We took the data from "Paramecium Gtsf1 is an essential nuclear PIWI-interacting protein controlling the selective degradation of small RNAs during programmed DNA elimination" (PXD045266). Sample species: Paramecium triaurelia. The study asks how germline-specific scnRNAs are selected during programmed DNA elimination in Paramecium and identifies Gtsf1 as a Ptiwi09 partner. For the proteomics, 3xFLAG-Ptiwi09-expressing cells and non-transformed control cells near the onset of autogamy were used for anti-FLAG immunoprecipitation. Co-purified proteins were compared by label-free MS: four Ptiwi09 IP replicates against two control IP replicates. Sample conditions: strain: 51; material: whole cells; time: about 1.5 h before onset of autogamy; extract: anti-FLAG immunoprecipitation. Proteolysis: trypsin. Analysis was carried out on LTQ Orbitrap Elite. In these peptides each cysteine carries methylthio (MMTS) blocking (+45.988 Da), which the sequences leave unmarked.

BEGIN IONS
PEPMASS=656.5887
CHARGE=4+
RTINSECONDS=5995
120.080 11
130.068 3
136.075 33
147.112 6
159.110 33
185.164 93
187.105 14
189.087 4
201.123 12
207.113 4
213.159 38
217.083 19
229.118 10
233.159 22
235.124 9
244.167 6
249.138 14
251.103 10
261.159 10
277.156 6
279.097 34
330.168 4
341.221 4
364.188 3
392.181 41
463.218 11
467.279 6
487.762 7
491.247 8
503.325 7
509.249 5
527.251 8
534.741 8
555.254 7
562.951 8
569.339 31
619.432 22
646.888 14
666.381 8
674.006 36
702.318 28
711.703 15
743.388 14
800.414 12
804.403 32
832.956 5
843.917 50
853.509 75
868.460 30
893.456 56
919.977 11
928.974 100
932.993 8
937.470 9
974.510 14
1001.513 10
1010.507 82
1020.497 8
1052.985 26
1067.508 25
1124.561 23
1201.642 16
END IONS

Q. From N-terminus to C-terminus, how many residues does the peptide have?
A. The peptide is 25 residues long.

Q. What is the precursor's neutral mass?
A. The neutral mass is 2622.326 Da, from (m/z − 1.00728) × 4.

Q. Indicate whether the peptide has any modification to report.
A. The answer is no.

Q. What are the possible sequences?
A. VIYDLYAVSNHFGGLGGGHYTALAK
Est. probability: 99%

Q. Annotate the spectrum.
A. 928.974 = y19 2+, 185.164 = a2, 1010.507 = y20 2+, 893.456 = y18 2+, 843.917 = y17 2+, 392.181 = int(IYD), 213.159 = b2, 674.006 = y20 3+, 279.097 = int(YD), 136.075 = imm(Y), 804.403 = y23 3+, 1124.561 = y22 2+, 1201.642 = y13, 711.703 = y21 3+, 974.510 = y10, 743.388 = y15 2+, 201.123 = y2-NH3, 800.414 = y16 2+, 919.977 = y19-H2O 2+, 463.218 = int(DLYA), 120.080 = imm(F), 229.118 = int(DL), 1001.513 = y20-H2O 2+, 251.103 = int(YD-CO), 491.247 = b4, 666.381 = y6, 562.951 = y17 3+, 487.762 = y10 2+, 503.325 = y5, 147.112 = y1, 277.156 = int(IY)